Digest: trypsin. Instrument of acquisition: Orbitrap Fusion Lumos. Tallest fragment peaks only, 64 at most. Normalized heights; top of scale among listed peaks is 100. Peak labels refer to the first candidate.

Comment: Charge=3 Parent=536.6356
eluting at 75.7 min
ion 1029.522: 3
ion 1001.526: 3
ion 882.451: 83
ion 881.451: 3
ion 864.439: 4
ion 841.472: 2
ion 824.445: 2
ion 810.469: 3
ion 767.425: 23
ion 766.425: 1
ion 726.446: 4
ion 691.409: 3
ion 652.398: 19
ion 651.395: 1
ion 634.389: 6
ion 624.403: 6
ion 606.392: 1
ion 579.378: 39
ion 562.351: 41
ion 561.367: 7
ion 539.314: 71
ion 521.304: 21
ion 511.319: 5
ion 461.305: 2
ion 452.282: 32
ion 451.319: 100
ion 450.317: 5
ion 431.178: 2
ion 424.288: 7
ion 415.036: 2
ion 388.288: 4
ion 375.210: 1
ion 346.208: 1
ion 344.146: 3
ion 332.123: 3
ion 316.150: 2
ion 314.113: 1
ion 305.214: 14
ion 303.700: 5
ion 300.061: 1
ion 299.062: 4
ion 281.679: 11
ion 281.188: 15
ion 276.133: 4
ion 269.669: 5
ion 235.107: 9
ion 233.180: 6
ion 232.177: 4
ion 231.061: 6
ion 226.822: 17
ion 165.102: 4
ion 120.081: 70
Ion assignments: 451.319 -> y1, 579.378 -> y2, 726.446 -> y3, 841.472 -> y4, 452.282 -> b1, 539.314 -> b2, 652.398 -> b3, 767.425 -> b4, 882.451 -> b5, 1029.522 -> b6, 561.367 -> y2-H2O, 562.351 -> y2-NH3, 281.679 -> y2-NH3++, 824.445 -> y4-NH3, 521.304 -> b2-H2O, 634.389 -> b3-H2O, 864.439 -> b5-H2O, 424.288 -> a1, 511.319 -> a2, 624.403 -> a3, 1001.526 -> a6, 231.061 -> int(DD), 276.133 -> int(FQ), 316.150 -> int(SID), 344.146 -> int(IDD), 431.178 -> int(SIDD), 120.081 -> immonium F, 305.214 -> intact tag
Potential peptides:
* [+304.2071]-FSIDDFQK[+304.2071]: 99%
Mods: a TMTpro tag on the N-terminus and a TMTpro tag on K8
Molecular formula: C62[13C]14H116N12[15N]4O21
Theoretical neutral mass: 1606.8852 Da
Error: -0.1 ppm
Share of listed intensity explained: 85%
Cleavages seen: 7 of 7
Order not fixed by the main ion series: none